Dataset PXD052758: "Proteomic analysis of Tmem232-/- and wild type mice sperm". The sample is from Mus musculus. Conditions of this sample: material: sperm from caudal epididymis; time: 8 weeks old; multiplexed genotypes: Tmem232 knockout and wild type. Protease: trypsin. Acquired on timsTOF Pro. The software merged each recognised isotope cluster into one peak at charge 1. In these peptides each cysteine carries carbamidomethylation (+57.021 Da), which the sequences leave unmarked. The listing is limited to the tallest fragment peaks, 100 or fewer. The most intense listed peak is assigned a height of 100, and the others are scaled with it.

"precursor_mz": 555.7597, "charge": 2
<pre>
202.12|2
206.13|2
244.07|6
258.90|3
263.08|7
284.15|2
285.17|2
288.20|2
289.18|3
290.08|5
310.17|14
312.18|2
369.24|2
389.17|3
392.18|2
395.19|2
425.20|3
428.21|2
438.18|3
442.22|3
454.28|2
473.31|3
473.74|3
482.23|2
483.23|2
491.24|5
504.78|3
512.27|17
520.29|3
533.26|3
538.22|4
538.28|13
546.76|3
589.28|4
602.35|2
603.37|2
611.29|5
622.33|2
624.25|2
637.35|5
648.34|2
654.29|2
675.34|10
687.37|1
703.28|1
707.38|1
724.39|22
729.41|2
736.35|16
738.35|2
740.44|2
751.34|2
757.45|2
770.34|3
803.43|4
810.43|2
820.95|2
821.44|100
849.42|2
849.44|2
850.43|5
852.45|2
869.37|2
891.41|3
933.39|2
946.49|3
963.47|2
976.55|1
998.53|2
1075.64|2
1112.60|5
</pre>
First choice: ECPSVLDYK (very strong, 99%)
Molecular formula: C48H75N11O17S
Theoretical neutral mass: 1109.5063 Da
Matched intensity: 57%
Backbone bonds with an ion: 7 of 8
Residues whose order the peaks leave open: Y8-K9
Fragment assignments: 310.17 y2, 425.20 y3, 538.28 y4, 637.35 y5, 724.39 y6, 821.44 y7, 491.24 y8++, 290.08 b2, 803.43 y7-H2O, 963.47 y8-H2O, 482.23 y8-H2O++, 546.76 precursor-H2O++, 392.18 internal LDY, 512.27 internal PSVLD, 675.34 internal PSVLDY